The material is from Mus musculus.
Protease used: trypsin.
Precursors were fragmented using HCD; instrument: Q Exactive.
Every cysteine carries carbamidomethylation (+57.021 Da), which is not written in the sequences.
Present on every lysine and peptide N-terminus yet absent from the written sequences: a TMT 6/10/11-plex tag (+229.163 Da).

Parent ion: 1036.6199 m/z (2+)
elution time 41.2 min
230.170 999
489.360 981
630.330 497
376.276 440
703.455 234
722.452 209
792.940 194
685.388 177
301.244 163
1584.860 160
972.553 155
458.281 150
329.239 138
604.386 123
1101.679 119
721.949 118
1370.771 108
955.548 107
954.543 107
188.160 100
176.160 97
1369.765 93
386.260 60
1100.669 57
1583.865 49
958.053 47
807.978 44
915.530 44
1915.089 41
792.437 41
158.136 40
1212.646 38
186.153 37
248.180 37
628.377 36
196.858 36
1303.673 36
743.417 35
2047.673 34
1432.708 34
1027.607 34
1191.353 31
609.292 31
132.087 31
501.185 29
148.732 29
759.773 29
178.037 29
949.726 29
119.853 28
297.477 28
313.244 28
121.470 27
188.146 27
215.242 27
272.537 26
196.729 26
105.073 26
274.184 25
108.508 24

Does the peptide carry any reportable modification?
No, none.

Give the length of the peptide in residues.
13 residues long.

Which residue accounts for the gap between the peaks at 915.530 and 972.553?
The difference is 57.023, which corresponds to glycine (G), residue mass 57.021.

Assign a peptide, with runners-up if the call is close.
VEGDLKGPDVDIK, high

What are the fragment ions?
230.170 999 tag ion
489.360 981 y_2
630.330 497 b_4
376.276 440 y_1
703.455 234 y_4
722.452 209 none
792.940 194 none
685.388 177 b_9++
301.244 163 a_1
1584.860 160 none
972.553 155 y_7
458.281 150 b_2
329.239 138 b_1
604.386 123 y_3
1101.679 119 none
721.949 118 y_9++
1370.771 108 b_9 isotope
955.548 107 y_7-H2O isotope
954.543 107 y_7-H2O
188.160 100 none
176.160 97 none
1369.765 93 b_9
386.260 60 none
1100.669 57 b_6
1583.865 49 b_11
958.053 47 none
807.978 44 y_11++
915.530 44 y_6
1915.089 41 none
792.437 41 b_11++
158.136 40 none
1212.646 38 none
186.153 37 none
248.180 37 none
628.377 36 none
196.858 36 none
1303.673 36 none
743.417 35 b_5
2047.673 34 none
1432.708 34 none
1027.607 34 p-H2O++
1191.353 31 none
609.292 31 none
132.087 31 none
501.185 29 none
148.732 29 none
759.773 29 none
178.037 29 none
949.726 29 none
119.853 28 none
297.477 28 none
313.244 28 none
121.470 27 none
188.146 27 none
215.242 27 none
272.537 26 none
196.729 26 none
105.073 26 none
274.184 25 none
108.508 24 none

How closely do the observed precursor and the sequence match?
By calculation the m/z is 1036.6140, which means an error of +5.7 ppm.

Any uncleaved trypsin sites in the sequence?
Cleavage was missed after K6, for a total of 1.